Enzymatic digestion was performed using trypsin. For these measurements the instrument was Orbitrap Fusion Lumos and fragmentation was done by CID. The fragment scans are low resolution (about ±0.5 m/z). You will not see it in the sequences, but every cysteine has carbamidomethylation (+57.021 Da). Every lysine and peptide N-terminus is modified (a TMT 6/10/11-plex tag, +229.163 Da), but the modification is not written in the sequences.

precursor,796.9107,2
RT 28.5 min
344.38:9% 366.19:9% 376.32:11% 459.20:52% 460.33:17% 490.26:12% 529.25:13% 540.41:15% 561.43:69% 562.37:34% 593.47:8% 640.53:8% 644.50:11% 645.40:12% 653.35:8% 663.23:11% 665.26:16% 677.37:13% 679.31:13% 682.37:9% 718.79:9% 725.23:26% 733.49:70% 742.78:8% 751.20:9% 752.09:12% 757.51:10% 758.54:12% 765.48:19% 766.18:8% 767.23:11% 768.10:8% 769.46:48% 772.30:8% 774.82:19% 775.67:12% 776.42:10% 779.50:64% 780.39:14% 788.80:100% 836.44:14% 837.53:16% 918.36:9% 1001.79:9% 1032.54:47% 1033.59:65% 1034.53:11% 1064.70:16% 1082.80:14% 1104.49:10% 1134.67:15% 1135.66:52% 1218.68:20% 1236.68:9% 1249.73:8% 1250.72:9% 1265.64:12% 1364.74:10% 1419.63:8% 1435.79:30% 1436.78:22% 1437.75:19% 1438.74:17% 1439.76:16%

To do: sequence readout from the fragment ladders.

The 2+ precursor at m/z 796.9107 corresponds to a neutral mass of 1591.807 Da.

We read the y series from the C-terminus, starting from water plus a proton (19.018):
y1 376.32: +357.30 = K(+229.16)
y2 490.26: +113.94 = N
y3 561.43: +71.17 = A
y5 836.44: +275.01 = maybe C(+57.02) + D, or F + Q, or M(+15.99) + Q; order not shown
y? 1134.67: +298.23 = an unread stretch
y? 1249.73: +115.06 = D
How far from the last y ion to MH+? 343.08 = N with the terminal +229.16

b ions, from the N-terminus, starting at a proton (1.007):
b1 344.38: +343.37 = N with the terminal +229.16
b2 459.20: +114.82 = D
b4 644.50: +185.30 = maybe A + N, or G + Q; order not shown
b5 757.51: +113.01 = L/I
b7 1032.54: +275.03 = maybe C(+57.02) + D, or F + Q, or M(+15.99) + Q; order not shown
What remains between the final b ion and the whole peptide (MH+, less water)? 542.26 = an unread stretch

That gives ND[185.30]L[275.03]ANK; these steps do not settle the rest. Any L could be I.

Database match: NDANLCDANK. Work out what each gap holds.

AN accounts for the 185.30 gap (calc. 185.080).
C(cam)D accounts for the 275.03 gap (calc. 275.058).
Whole peptide: calculated 1591.803 Da, measured 1591.807.

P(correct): 99%
Ions assigned:
y1 +K: 376.32
y2 +N: 490.26
y3 +A: 561.43
y5 +CD: 836.44
y8 +ANL: 1134.67
y9 +D: 1249.73
b1 +N: 344.38
b2 +D: 459.20
b4 +AN: 644.50
b5 +L: 757.51
b7 +CD: 1032.54
precursor-NH3++: 788.80
b2 isotope: 460.33
y3 isotope: 562.37